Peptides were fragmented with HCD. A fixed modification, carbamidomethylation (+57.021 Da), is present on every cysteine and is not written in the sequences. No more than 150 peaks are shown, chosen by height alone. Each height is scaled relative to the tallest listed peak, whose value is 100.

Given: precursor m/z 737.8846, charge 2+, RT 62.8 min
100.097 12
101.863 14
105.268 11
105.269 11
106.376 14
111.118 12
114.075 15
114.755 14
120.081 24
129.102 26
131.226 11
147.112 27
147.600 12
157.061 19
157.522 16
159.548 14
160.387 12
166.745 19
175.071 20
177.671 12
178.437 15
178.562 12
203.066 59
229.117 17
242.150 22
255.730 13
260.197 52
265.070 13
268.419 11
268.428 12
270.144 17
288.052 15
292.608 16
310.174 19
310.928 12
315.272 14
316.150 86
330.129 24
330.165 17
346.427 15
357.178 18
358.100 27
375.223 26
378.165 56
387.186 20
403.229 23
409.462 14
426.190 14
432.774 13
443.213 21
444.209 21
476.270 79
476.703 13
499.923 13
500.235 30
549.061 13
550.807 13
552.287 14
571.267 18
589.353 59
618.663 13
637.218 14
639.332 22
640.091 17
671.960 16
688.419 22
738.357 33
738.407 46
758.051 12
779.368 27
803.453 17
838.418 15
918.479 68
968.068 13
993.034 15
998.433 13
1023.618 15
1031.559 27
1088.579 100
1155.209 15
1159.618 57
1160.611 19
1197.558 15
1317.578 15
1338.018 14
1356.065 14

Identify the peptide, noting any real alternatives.
SDIAGLDDVITDLK 0.99

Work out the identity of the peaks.
147.112 is y1, 260.197 is y2, 375.223 is y3, 476.270 is y4, 589.353 is y5, 688.419 is y6, 803.453 is y7, 918.479 is y8, 1031.559 is y9, 1088.579 is y10, 1159.618 is y11, 203.066 is b2, 316.150 is b3, 387.186 is b4, 444.209 is b5, 129.102 is y1-H2O, 1197.558 is b12-H2O, 175.071 is a2, 229.117 is int(DI), 242.150 is int(IAG), 330.129 is int(DDV), 330.165 is int(ITD), 357.178 is int(DIAG), 443.213 is int(LDDV), 1160.611 is y11+i

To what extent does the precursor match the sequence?
Since the calculated m/z is 737.8854, the error works out to -1.1 ppm.

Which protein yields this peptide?
Outer mitochondrial transmembrane helix translocase (ATAD1, Q8NBU5), residues 91 to 104.

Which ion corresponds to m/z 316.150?
The m/z 316.150 peak is b3, meaning the first 3 residues (SDI), charge 1+.